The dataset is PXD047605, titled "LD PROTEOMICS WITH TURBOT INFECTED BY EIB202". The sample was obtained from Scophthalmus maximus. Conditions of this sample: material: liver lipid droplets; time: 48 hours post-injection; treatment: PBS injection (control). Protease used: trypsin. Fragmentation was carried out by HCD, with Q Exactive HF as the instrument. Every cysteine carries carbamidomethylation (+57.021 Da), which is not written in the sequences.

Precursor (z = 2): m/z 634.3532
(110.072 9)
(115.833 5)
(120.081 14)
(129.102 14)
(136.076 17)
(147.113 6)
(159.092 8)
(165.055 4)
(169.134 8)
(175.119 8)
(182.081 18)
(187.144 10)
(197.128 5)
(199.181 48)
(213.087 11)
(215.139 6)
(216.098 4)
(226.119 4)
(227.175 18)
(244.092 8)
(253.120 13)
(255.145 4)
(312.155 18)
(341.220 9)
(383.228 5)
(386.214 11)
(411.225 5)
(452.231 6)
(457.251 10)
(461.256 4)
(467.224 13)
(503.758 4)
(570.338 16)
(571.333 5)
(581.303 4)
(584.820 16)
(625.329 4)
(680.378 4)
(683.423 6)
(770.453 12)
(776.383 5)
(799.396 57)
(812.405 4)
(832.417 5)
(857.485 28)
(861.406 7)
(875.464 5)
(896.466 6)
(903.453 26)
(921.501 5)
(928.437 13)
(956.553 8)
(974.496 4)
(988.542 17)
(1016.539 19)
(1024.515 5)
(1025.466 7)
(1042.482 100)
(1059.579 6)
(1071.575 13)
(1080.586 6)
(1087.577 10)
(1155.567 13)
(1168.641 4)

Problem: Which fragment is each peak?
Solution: 175.119 is y1 +R, 386.214 is y4 +PGG, 457.251 is y5 +A, 570.338 is y6 +L, 683.423 is y7 +I, 770.453 is y8 +S, 857.485 is y9 +S, 956.553 is y10 +V, 1071.575 is y11 +D, 1168.641 is y12 +P, 584.820 is y12++, 197.128 is b2 +VP, 312.155 is b3 +D, 411.225 is b4 +V, 169.134 is a2, 383.228 is a4, 226.119 is int(APG)

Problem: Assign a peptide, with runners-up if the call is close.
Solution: {"VPDVSSILAPGGR": 0.99}

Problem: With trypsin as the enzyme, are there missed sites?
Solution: Missed cleavages: none.

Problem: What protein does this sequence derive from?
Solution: Nuclear pore complex protein (nup107, A0A8D3CR60), residues 67 to 79; the same sequence is also encoded elsewhere (other genes: 1).